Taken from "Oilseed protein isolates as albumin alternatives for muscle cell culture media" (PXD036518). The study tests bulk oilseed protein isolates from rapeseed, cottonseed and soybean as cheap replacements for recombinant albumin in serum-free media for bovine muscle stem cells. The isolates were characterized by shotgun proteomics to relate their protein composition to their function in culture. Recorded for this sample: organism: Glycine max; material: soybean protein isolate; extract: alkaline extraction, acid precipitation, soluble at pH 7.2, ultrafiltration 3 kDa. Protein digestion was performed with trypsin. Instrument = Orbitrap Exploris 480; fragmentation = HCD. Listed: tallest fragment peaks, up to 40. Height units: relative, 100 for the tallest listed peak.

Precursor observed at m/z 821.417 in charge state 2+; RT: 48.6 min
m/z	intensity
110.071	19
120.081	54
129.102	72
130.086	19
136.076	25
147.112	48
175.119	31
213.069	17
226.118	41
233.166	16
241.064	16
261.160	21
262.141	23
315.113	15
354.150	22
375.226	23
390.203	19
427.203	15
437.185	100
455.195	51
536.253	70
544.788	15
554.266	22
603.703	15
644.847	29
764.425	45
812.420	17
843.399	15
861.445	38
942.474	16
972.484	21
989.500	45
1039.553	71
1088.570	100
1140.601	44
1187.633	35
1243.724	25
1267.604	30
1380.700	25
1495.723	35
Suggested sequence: C[+39.9949]PLTVVQSRNELDK [likely]
Observed mass: 1640.819 Da
Fragment matches:
y1+ 147.112
y2+ 262.141
y3+ 375.226
y7+ 861.445
y8+ 989.500
y9+ 1088.570
y9++ 544.788
y10+ 1187.633
y11++ 644.847
b2+ 241.064
b3+ 354.150
b4+ 455.195
b5+ 554.266
b11+ 1267.604
b12+ 1380.700
b13+ 1495.723
y1-H2O+ 129.102
y1-NH3+ 130.086
y8-NH3+ 972.484
b4-H2O+ 437.185
b5-H2O+ 536.253
a2+ 213.069
a4+ 427.203
precursor-H2O++ 812.420